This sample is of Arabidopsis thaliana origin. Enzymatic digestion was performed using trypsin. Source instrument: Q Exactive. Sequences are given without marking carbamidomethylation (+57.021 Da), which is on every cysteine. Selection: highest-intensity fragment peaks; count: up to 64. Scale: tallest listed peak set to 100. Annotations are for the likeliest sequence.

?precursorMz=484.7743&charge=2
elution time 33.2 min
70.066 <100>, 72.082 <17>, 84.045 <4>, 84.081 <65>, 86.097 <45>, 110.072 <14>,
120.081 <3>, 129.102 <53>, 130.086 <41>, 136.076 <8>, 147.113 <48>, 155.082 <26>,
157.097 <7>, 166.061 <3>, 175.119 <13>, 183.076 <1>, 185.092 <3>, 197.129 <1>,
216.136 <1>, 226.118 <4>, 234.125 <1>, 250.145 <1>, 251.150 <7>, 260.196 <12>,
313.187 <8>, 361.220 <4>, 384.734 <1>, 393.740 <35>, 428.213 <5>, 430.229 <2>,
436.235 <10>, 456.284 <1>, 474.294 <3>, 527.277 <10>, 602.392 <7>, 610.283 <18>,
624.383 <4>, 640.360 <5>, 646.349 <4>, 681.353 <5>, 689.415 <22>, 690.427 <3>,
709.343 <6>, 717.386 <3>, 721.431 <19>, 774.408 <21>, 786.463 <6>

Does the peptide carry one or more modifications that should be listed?
Yes. To be listed: cyclisation to pyroglutamate on the N-terminus.

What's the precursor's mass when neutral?
(m/z − 1.00728) × 2 = 967.534 Da.

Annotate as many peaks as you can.
147.113: y1, 260.196: y2, 474.294: y4, 602.392: y5, 689.415: y6, 786.463: y7, 393.740: y7++, 183.076: b2, 610.283: b6, 709.343: b7, 129.102: y1-H2O, 130.086: y1-NH3, 456.284: y4-H2O, 384.734: y7-H2O++, 84.045: a1, 155.082: a2, 681.353: a7, 157.097: internal PS-CO, 185.092: internal PS, 216.136: internal SK, 313.187: internal PSK, 428.213: internal PSKD, 430.229: internal SKDV, 70.066: immonium P, 72.082: immonium V, 84.081: immonium K-NH3, 86.097: immonium L/I

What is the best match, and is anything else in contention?
  [-17.0265]-QAPSKDVLK 99%

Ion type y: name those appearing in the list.
y1, y2, y4, y5, y6 and y7.

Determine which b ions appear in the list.
b2, b6 and b7.